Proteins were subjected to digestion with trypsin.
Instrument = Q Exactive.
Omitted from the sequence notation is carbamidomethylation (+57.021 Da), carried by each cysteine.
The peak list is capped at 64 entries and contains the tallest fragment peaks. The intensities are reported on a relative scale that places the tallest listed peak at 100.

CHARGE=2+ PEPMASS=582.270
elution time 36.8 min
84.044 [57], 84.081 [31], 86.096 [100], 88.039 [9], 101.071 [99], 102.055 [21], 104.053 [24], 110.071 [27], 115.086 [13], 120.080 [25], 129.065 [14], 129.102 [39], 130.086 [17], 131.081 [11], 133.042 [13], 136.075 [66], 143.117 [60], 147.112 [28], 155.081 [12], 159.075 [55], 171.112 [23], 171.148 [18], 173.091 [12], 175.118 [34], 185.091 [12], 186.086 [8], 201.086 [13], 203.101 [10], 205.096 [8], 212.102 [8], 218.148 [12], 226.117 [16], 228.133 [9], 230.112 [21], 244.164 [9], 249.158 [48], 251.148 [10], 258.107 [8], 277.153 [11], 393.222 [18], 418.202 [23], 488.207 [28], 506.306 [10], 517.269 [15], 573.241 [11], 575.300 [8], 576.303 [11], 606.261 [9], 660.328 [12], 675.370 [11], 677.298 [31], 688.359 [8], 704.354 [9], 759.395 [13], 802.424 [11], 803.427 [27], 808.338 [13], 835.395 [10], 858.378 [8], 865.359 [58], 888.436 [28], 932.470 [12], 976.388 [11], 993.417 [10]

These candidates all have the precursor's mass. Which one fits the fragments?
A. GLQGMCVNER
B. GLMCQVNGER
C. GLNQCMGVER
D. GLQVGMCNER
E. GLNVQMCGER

The answer is A.

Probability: 99%
Identified fragments: 84.044 -> Imm-E-H2O; 86.096 -> Imm-L/I; 101.071 -> Imm-Q; 102.055 -> Imm-E; 104.053 -> Imm-M; 133.042 -> Imm-C(cam); 143.117 -> a2; 171.112 -> b2; 175.118 -> y1; 418.202 -> y3; 488.207 -> y8-H2O++; 517.269 -> y4; 677.298 -> y5; 808.338 -> y6; 865.359 -> y7; 976.388 -> y8-NH3; 993.417 -> y8